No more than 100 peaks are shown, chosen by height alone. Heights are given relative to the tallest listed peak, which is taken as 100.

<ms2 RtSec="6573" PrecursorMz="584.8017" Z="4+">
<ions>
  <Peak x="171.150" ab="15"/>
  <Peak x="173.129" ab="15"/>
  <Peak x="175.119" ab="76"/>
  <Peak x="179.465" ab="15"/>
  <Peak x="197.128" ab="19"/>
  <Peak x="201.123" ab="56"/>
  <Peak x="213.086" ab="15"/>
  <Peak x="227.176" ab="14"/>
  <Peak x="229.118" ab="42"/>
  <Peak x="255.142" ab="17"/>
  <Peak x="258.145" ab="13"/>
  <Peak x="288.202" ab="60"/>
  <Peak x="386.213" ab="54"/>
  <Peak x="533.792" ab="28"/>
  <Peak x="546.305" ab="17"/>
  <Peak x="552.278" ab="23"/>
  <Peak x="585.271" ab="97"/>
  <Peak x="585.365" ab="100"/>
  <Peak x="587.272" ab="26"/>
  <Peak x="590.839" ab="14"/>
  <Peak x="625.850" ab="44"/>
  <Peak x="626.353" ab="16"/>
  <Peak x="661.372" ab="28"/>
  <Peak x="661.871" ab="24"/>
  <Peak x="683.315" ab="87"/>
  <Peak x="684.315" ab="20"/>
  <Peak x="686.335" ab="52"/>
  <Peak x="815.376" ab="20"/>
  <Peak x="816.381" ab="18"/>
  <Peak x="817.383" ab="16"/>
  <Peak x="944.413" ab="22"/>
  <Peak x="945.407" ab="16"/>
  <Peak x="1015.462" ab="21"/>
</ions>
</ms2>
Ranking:
- [Delta:H(2)C(2)]-KSESEVEEAAAIIAQRPDNPR | 35%
Annotation:
175.12 y(1)
201.12 int(EV-CO)
213.09 int(PD)
227.18 int(II)
229.12 int(EV)
255.14 y(2)-NH3
386.21 y(3)
533.79 y(9)²⁺
587.27 b(5)
625.85 y(11)²⁺
626.35 y(11)²⁺ isotope
661.37 y(12)²⁺
661.87 y(12)²⁺ isotope
686.34 b(6)
815.38 b(7)
816.38 b(7) isotope
817.38 b(7) 2nd isotope
944.41 b(8)
1015.46 b(9)

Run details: Origin (species): Mus musculus. Sample details: material: whole brain lysate immunoprecipitate; treatment: anti-Gαo IP, GTPγS; dose: 100 µM nucleotide; extract: gel plug in-gel tryptic digest. The proteins underwent trypsin digestion. Acquisition was done on Q Exactive Plus.